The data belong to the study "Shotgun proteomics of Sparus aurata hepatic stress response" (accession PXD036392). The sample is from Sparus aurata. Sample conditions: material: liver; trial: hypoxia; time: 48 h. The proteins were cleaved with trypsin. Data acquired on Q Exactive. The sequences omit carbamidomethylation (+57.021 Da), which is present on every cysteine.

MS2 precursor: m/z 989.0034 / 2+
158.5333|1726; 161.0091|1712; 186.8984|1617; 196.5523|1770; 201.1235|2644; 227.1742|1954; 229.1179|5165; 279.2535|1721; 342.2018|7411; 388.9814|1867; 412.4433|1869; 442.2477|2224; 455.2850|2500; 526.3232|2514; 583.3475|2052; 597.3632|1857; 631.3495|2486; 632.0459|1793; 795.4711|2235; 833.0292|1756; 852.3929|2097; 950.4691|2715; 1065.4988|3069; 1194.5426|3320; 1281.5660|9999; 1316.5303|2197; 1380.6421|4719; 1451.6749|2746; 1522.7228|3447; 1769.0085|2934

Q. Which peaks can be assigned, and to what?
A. 631.3495 -> y5, 950.4691 -> y8, 1065.4988 -> y9, 1194.5426 -> y10, 1281.5660 -> y11, 1380.6421 -> y12, 1451.6749 -> y13, 1522.7228 -> y14, 229.1179 -> b2, 342.2018 -> b3, 455.2850 -> b4, 526.3232 -> b5, 597.3632 -> b6, 201.1235 -> a2, 227.1742 -> internal IL

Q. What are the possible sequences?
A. DILLAAVSEDSTMTQINR, probability 99%